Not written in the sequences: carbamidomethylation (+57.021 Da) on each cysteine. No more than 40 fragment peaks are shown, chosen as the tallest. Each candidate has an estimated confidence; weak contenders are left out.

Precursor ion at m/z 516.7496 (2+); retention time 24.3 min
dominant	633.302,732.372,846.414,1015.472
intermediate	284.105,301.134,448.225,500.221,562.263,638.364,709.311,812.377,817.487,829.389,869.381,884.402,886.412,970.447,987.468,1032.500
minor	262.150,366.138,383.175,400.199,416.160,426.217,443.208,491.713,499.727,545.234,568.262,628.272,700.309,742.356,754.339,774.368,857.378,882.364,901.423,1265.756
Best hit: WNVANWDK (prob. 0.99)
Molecular formula: C48H65N13O13
Calculated mass: 1031.4825 Da
Bonds covered: 5 of 7
Precursor neutral mass: 1031.485 Da
Explained peaks:
284.105,b2-NH3
301.134,b2
383.175,b3-NH3
400.199,b3
416.160,int NWD
448.225,y3
545.234,y4-NH3
562.263,y4
633.302,y5
732.372,y6
754.339,b6-NH3
829.389,y7-NH3
846.414,y7
1032.500,precursor

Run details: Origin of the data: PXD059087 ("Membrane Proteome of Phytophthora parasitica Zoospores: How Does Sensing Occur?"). Material from Phytophthora nicotianae was analysed. Recorded for this sample: material: zoospore flagella membrane fraction; time: zoospore stage; medium: V8 liquid medium, then 2% water agar for 7 days, zoospores released in water; extract: membrane-enriched (Mem-PER), SDS-PAGE gel band in-gel tryptic digest. The proteins were cleaved with trypsin. Run on timsTOF Pro.